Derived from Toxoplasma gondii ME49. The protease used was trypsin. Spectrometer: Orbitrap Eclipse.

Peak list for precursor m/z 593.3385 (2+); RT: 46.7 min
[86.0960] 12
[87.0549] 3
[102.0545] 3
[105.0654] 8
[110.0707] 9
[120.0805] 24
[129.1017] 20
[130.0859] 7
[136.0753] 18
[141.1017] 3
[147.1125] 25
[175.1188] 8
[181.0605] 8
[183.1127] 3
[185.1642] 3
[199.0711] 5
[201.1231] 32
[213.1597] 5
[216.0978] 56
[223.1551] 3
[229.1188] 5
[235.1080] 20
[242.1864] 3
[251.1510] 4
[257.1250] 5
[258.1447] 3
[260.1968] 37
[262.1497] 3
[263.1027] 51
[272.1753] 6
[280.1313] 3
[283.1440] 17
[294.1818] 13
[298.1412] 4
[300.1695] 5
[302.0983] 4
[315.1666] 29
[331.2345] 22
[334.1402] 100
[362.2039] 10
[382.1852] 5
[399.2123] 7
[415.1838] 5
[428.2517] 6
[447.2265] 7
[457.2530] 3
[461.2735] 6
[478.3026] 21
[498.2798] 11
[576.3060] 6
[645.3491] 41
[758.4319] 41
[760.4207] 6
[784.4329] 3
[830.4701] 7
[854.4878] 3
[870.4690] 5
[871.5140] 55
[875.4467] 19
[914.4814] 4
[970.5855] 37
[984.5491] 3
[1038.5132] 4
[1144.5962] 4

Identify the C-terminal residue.
R (arginine).

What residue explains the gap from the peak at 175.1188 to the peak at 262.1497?
They sit 87.0309 apart, and that matches serine (S) (residue mass 87.0320).

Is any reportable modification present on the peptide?
No, there is none to report.

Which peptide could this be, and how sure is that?
SQVLIFVHSR (prob. 0.99)

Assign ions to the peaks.
175.1188 y1 +R | 262.1497 y2 +S | 399.2123 y3 +H | 498.2798 y4 +V | 645.3491 y5 +F | 758.4319 y6 +I | 871.5140 y7 +L | 970.5855 y8 +V | 216.0978 b2 +SQ | 315.1666 b3 +V | 428.2517 b4 +L | 382.1852 y3-NH3 | 854.4878 y7-NH3 | 199.0711 b2-NH3 | 298.1412 b3-NH3 | 86.0960 immonium L/I | 110.0707 immonium H | 120.0805 immonium F

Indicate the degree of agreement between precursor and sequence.
The theoretical value, m/z 593.3406, yields a relative error of -3.5 ppm.

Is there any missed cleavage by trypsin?
There are none.

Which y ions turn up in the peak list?
y1, y2, y3, y4, y5, y6, y7 and y8.

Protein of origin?
Activating signal cointegrator 1 complex subunit 3 family 1 ASCC3L1, putative (TGME49_223390, S8G5E6), residues 773 to 782.